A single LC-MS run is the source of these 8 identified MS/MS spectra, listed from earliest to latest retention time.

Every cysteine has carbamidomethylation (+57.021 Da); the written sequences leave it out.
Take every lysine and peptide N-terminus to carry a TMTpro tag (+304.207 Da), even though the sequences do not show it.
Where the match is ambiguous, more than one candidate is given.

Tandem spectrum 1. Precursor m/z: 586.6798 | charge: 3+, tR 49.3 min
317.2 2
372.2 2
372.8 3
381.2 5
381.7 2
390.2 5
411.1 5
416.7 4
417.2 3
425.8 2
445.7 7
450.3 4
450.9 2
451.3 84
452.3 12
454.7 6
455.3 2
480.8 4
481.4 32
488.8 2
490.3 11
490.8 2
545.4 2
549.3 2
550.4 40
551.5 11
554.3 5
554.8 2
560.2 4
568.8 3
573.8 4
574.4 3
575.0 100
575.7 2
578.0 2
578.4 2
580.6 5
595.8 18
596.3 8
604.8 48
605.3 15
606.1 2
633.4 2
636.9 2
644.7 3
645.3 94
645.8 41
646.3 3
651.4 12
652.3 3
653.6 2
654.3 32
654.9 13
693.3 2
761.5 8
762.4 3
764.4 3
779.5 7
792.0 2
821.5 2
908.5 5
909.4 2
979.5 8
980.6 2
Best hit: TSVTAGSAQTVK
Estimated confidence: near certain, 99%
Competing matches: none found
Theoretical neutral mass: 1757.0180 Da | Precursor error: -0.2 ppm | Measured neutral mass: 1757.018 Da
Fragment assignments:
m/z 451.3: y1
m/z 452.3: y1 13C
m/z 454.7: b7++
m/z 481.4: b8-H2O++
m/z 490.3: b8++
m/z 550.4: y2
m/z 551.5: y2 13C
m/z 554.3: b9++
m/z 574.4: b3-H2O
m/z 575.0: y9-H2O++
m/z 595.8: b10-H2O++
m/z 604.8: b10++
m/z 645.3: b11-H2O++
m/z 651.4: y3
m/z 652.3: y3 13C
m/z 654.3: b11++
m/z 693.3: b4
m/z 761.5: y4-H2O
m/z 762.4: y4-H2O 13C
m/z 764.4: b5
m/z 779.5: y4
m/z 821.5: b6
m/z 908.5: b7
m/z 909.4: b7 13C
m/z 979.5: b8
m/z 980.6: b8 13C

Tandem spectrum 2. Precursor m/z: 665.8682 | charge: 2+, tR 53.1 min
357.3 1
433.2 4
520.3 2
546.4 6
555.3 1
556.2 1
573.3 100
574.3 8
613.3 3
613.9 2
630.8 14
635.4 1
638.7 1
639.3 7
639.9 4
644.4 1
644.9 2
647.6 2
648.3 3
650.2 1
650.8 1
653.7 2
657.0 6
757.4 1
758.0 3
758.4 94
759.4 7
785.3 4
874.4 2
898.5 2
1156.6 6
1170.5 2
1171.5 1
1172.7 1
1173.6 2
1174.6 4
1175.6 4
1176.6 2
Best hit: QLPDPSVDR
Estimated confidence: near certain, 99%
Competing matches: none found
Theoretical neutral mass: 1329.7213 Da | Precursor error: +0.4 ppm | Measured neutral mass: 1329.722 Da
Fragment assignments:
m/z 433.2: b1
m/z 546.4: b2
m/z 555.3: y5-H2O
m/z 573.3: y5
m/z 574.3: y5 13C
m/z 657.0: parent-H2O++
m/z 758.4: b4
m/z 759.4: b4 13C
m/z 785.3: y7
m/z 898.5: y8
m/z 1156.6: b8

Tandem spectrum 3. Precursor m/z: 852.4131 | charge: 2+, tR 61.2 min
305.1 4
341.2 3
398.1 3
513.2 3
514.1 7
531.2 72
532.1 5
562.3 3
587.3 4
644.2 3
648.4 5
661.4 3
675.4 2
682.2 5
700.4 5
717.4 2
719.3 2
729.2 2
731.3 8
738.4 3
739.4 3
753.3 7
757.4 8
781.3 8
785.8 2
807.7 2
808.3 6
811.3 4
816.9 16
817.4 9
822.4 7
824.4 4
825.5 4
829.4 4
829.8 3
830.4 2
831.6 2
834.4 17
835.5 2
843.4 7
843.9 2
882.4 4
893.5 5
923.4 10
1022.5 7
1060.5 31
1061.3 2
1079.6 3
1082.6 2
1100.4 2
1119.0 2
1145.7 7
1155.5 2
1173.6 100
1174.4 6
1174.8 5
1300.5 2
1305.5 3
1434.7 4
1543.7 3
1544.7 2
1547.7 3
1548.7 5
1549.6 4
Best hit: VEAAFAEGPEEGGH
Estimated confidence: very likely, 90%
Competing matches: none found
Theoretical neutral mass: 1702.8123 Da | Precursor error: -0.4 ppm | Measured neutral mass: 1702.812 Da
Fragment assignments:
m/z 675.4: b4
m/z 682.2: y7
m/z 811.3: y8
m/z 822.4: b5
m/z 843.4: parent-H2O++
m/z 882.4: y9
m/z 893.5: b6
m/z 1022.5: b7
m/z 1079.6: b8
m/z 1100.4: y11
m/z 1300.5: y13
m/z 1305.5: b10
m/z 1434.7: b11
m/z 1548.7: b13
m/z 1549.6: b13 13C

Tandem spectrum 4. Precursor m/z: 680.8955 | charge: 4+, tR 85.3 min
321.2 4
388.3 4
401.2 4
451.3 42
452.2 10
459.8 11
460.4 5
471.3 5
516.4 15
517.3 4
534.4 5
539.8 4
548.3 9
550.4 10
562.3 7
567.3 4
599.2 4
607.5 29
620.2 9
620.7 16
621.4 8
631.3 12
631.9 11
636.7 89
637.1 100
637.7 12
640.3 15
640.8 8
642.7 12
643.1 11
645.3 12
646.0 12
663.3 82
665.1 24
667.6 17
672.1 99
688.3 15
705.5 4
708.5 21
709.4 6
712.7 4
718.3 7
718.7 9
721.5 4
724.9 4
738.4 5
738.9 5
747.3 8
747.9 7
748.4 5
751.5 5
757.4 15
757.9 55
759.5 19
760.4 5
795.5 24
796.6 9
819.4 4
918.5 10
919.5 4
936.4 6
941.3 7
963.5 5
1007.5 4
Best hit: GWVTAVCNSITKSTGVK
Estimated confidence: very likely, 90%
Competing matches: none found
Theoretical neutral mass: 2719.5513 Da | Precursor error: +0.6 ppm | Measured neutral mass: 2719.553 Da
Fragment assignments:
m/z 451.3: y1
m/z 452.2: y1 13C
m/z 548.3: b2
m/z 550.4: y2
m/z 607.5: y3
m/z 631.3: b9-H2O++
m/z 640.3: b9++
m/z 665.1: y7++
m/z 708.5: y4
m/z 709.4: y4 13C
m/z 721.5: y8++
m/z 795.5: y5
m/z 796.6: y5 13C
m/z 819.4: b5
m/z 918.5: b6
m/z 919.5: b6 13C
m/z 963.5: b12++

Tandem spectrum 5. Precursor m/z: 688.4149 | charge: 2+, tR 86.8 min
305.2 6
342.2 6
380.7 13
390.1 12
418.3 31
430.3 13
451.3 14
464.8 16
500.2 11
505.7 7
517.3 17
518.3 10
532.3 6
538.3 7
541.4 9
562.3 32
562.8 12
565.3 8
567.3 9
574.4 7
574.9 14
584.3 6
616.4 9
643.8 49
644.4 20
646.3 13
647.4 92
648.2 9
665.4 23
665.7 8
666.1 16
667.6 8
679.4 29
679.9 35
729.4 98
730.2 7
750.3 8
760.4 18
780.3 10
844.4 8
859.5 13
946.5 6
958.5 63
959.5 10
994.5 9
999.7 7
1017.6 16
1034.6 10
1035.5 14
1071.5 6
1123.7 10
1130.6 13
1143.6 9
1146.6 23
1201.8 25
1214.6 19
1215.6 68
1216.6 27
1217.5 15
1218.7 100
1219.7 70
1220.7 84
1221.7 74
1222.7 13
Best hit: INDIVSAIAR
Estimated confidence: near certain, 99%
Competing matches: none found
Theoretical neutral mass: 1374.8156 Da | Precursor error: -0.2 ppm | Measured neutral mass: 1374.815 Da
Fragment assignments:
m/z 342.2: y3-NH3
m/z 418.3: b1
m/z 430.3: y4
m/z 500.2: y5-NH3
m/z 517.3: y5
m/z 532.3: b2
m/z 616.4: y6
m/z 647.4: b3
m/z 648.2: b3 13C
m/z 679.9: parent-H2O++
m/z 729.4: y7
m/z 730.2: y7 13C
m/z 760.4: b4
m/z 844.4: y8
m/z 859.5: b5
m/z 946.5: b6
m/z 958.5: y9
m/z 959.5: y9 13C
m/z 999.7: b7-H2O
m/z 1017.6: b7
m/z 1130.6: b8
m/z 1201.8: b9

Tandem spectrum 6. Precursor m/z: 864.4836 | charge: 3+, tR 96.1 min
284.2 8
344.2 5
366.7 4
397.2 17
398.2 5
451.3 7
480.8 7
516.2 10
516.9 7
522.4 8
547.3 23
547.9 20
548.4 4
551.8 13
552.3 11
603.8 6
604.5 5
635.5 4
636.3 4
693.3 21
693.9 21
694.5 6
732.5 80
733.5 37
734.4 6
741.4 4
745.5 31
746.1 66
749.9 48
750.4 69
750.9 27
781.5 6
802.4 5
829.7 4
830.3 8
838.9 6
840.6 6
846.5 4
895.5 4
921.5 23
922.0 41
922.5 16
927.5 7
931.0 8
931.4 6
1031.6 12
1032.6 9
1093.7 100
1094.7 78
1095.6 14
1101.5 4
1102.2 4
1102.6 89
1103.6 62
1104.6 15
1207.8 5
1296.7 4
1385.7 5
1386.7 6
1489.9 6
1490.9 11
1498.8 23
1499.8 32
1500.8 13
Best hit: ESDPLGGAAPWLPTYPIAK
Estimated confidence: near certain, 99%
Competing matches: none found
Theoretical neutral mass: 2590.4292 Da | Precursor error: -0.1 ppm | Measured neutral mass: 2590.429 Da
Fragment assignments:
m/z 451.3: y1
m/z 516.2: b8++
m/z 522.4: y2
m/z 547.3: y7++
m/z 551.8: b9++
m/z 603.8: y8++
m/z 635.5: y3
m/z 636.3: b3
m/z 693.3: b11++
m/z 732.5: y4
m/z 745.5: y10++
m/z 750.4: b12++
m/z 846.5: b5
m/z 895.5: y5
m/z 931.0: b15++
m/z 1031.6: b8
m/z 1032.6: b8 13C
m/z 1093.7: y7
m/z 1094.7: y7 13C
m/z 1102.6: b9
m/z 1103.6: b9 13C
m/z 1385.7: b11
m/z 1489.9: y10
m/z 1498.8: b12

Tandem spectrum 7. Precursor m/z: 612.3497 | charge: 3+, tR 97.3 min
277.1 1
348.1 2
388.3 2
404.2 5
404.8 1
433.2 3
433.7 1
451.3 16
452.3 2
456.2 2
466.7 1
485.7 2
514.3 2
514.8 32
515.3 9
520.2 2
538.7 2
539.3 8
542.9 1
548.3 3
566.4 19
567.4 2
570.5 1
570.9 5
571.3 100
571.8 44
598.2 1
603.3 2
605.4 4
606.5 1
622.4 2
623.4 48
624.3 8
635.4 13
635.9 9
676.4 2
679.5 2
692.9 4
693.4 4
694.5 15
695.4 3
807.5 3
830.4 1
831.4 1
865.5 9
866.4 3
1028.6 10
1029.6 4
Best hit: FNLWYLAGDK
Estimated confidence: near certain, 99%
Competing matches: none found
Theoretical neutral mass: 1834.0275 Da | Precursor error: -0.1 ppm | Measured neutral mass: 1834.027 Da
Fragment assignments:
m/z 404.2: y5++
m/z 451.3: y1
m/z 485.7: y6++
m/z 514.8: b5++
m/z 566.4: y2 or b2
m/z 571.3: b6++
m/z 605.4: y3-H2O
m/z 606.5: y3-H2O 13C
m/z 623.4: y3
m/z 624.3: y3 13C
m/z 635.4: y8++ or b8++
m/z 679.5: b3
m/z 694.5: y4
m/z 695.4: y4 13C
m/z 807.5: y5
m/z 865.5: b4
m/z 866.4: b4 13C
m/z 1028.6: b5
m/z 1029.6: b5 13C

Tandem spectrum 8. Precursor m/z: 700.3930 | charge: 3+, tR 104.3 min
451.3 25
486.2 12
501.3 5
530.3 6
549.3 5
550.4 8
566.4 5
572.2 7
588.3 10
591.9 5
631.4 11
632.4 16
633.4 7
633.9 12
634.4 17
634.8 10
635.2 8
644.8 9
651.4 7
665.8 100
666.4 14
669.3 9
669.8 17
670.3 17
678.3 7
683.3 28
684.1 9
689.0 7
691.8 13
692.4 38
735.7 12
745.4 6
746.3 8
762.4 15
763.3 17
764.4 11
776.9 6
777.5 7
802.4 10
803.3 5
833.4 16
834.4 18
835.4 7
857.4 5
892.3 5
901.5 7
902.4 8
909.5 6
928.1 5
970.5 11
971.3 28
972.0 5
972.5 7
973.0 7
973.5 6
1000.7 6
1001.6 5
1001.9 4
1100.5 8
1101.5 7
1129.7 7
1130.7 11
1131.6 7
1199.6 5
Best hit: DVLIGVVEHAMTAAAAAR
Estimated confidence: near certain, 99%
Competing matches: none found
Theoretical neutral mass: 2098.1529 Da | Precursor error: +2.0 ppm | Measured neutral mass: 2098.157 Da
Fragment assignments:
m/z 451.3: b6++
m/z 486.2: y10++
m/z 501.3: b2-H2O
m/z 530.3: y6
m/z 550.4: y11++
m/z 631.4: y7
m/z 632.4: b3
m/z 633.4: b3 13C
m/z 633.9: b9++
m/z 669.8: b10++ or y14-NH3++
m/z 762.4: y8
m/z 802.4: b5
m/z 803.3: b5 13C
m/z 833.4: y9
m/z 901.5: b6
m/z 970.5: y10
m/z 1000.7: b7
m/z 1129.7: b8

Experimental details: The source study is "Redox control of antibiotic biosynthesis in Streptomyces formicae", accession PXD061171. The sample analysed here came from Streptomyces formicae. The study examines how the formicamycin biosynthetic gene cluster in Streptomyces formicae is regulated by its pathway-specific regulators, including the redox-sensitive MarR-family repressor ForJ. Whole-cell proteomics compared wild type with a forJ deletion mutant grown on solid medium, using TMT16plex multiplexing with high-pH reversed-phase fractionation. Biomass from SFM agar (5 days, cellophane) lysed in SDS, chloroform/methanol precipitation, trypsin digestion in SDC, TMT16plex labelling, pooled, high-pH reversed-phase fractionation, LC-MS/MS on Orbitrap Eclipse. Proteins were digested with trypsin. Fragmentation was carried out by CID, with Orbitrap Eclipse as the instrument. The fragment scans are low resolution (about ±0.5 m/z).